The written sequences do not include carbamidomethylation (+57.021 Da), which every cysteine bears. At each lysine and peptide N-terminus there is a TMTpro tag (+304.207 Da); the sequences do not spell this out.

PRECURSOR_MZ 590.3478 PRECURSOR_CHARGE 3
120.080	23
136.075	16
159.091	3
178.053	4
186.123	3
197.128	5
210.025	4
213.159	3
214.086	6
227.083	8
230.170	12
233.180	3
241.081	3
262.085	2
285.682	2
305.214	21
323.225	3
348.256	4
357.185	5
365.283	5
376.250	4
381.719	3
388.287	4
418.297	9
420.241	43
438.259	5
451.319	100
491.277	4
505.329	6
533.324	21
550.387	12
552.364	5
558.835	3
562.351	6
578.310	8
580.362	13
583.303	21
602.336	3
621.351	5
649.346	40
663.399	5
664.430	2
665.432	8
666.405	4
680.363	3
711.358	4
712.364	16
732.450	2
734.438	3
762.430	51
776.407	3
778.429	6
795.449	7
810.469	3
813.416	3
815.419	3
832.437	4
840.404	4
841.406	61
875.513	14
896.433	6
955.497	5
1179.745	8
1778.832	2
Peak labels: y1 +K (451.32); y2 +T (552.36); y3 +N (666.41); y4 +E (795.45); b2 +GE (491.28); b3 +S (578.31); b4 +A (649.35); b5 +I (762.43); b6 +L (875.51); y4-NH3 (778.43); a4 (621.35); a5 (734.44); tag ion (305.21)
Possible peptides:
- GESAILVENTK (prob. 0.99)
Elemental formula: C65[13C]14H135N15[15N]4O25
Precursor mass error: -0.7 ppm
Cleavages seen: 9 of 10
Protein match: Reticulon-4 (Rtn4, Q9JK11)
Neutral mass: 1768.022 Da

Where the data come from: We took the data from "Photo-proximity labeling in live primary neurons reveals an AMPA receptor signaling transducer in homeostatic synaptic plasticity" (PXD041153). The biological material was derived from Rattus norvegicus. Sample details: material: primary neurons. Digestion protease: trypsin. Measurements were performed with Orbitrap Exploris 480 as the instrument. The peak lists were processed by MaxQuant, which moves fragments of known charge to their 1+ m/z.